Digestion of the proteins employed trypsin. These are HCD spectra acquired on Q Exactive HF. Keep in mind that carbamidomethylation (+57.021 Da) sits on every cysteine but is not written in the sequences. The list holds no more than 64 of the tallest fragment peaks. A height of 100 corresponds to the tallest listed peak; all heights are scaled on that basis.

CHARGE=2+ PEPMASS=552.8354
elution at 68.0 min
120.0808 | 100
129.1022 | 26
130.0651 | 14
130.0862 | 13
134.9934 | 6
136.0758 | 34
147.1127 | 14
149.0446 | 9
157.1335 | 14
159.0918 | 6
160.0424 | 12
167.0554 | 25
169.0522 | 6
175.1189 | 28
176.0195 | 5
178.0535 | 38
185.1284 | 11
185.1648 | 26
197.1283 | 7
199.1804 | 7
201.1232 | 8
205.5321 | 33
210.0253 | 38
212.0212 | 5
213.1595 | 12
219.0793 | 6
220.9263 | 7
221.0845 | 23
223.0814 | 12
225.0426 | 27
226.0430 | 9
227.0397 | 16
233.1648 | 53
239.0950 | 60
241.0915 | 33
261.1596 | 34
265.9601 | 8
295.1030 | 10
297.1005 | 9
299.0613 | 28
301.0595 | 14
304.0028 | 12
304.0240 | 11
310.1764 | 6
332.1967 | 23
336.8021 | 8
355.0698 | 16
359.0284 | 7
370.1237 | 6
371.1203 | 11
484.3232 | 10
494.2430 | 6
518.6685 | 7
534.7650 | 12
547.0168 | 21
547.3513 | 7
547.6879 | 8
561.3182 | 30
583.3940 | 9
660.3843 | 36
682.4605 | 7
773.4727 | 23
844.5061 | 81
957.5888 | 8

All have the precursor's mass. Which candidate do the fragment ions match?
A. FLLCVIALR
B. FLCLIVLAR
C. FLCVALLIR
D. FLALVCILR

D, peptide FLALVCILR.

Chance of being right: 99%
Peaks accounted for:
* 120.0808 = immonium F
* 175.1189 = y1+
* 233.1648 = a2+
* 261.1596 = b2+
* 332.1967 = b3+
* 561.3182 = y4+
* 660.3843 = y5+
* 773.4727 = y6+
* 844.5061 = y7+
* 957.5888 = y8+